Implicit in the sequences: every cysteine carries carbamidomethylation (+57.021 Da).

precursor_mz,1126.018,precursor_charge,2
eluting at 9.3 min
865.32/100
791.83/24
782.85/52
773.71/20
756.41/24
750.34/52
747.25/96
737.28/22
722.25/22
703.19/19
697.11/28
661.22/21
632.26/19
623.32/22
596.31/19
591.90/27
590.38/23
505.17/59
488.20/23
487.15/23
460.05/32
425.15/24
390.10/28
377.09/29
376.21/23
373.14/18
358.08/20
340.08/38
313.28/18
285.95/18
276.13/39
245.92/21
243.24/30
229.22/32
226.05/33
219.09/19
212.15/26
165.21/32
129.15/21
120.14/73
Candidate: KLNQEHDIDTSETAFQNNF
Reliability: low
Neutral mass: 2250.021 Da
What each peak is:
865.32/100 <b7>
791.83/24 <?>
782.85/52 <?>
773.71/20 <?>
756.41/24 <b13²⁺>
750.34/52 <b6>
747.25/96 <?>
737.28/22 <?>
722.25/22 <y6-H2O or a6>
703.19/19 <?>
697.11/28 <?>
661.22/21 <?>
632.26/19 <?>
623.32/22 <?>
596.31/19 <b5-NH3>
591.90/27 <?>
590.38/23 <?>
505.17/59 <?>
488.20/23 <?>
487.15/23 <?>
460.05/32 <?>
425.15/24 <?>
390.10/28 <?>
377.09/29 <y3-NH3>
376.21/23 <y3-H2O>
373.14/18 <?>
358.08/20 <?>
340.08/38 <?>
313.28/18 <?>
285.95/18 <?>
276.13/39 <?>
245.92/21 <?>
243.24/30 <?>
229.22/32 <?>
226.05/33 <?>
219.09/19 <?>
212.15/26 <?>
165.21/32 <?>
129.15/21 <?>
120.14/73 <F immonium>

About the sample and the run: For digestion, trypsin was used. Data acquired on Orbitrap Fusion Lumos. Low-resolution MS/MS; allow 0.5 m/z on fragment masses.